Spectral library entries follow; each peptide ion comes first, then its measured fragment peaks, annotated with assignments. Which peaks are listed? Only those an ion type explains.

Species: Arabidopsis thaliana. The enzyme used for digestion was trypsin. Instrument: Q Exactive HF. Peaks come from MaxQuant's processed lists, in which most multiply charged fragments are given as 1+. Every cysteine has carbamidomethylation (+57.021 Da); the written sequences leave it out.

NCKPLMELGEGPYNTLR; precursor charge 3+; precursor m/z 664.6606
175.119 : 14 <y1>
187.071 : 9 <int GE>
211.144 : 6 <int PL>
244.093 : 7 <int GEG>
275.081 : 13 <b2>
389.251 : 9 <y3>
503.294 : 18 <y4>
666.357 : 18 <y5>
763.409 : 83 <y6>
820.432 : 100 <y7>
873.395 : 36 <b7>
949.470 : 20 <y8>
986.481 : 7 <b8>
1006.495 : 69 <y9>
1119.576 : 10 <y10>
Confidence: 0.99